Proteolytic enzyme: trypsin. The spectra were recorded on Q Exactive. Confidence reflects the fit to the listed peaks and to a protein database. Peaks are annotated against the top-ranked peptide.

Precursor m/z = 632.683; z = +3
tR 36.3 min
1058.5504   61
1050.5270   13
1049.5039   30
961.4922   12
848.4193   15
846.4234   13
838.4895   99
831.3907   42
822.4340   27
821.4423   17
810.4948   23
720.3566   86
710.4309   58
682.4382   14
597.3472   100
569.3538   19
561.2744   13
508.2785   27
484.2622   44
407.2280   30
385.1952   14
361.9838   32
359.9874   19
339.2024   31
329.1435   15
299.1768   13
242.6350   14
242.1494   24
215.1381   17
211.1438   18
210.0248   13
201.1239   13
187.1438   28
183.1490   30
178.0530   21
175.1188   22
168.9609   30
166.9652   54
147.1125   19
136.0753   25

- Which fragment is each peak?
  136.0753 immonium Y, 147.1125 y1+, 183.1490 int. PL-CO, 211.1438 int. PL, 242.1494 int. LQ, 242.6350 b4++, 299.1768 b5++, 339.2024 int. LQP, 385.1952 b3+, 407.2280 y3+, 484.2622 b4+, 508.2785 y4+, 569.3538 a5+, 597.3472 b5+, 682.4382 a6+, 710.4309 b6+, 720.3566 y6+, 810.4948 a7+, 831.3907 y7-NH3+, 838.4895 b7+, 848.4193 y7+, 961.4922 y8+, 1058.5504 y9+

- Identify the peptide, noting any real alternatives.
  RNNVILQPLQPDTPYK
Confidence: 99%
Competing matches: none close

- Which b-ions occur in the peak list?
  b3, b4, b5, b6 and b7.

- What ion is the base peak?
  Ion b5+ is the peak at m/z 597.3472: the first 5 residues (RNNVI), charge 1+.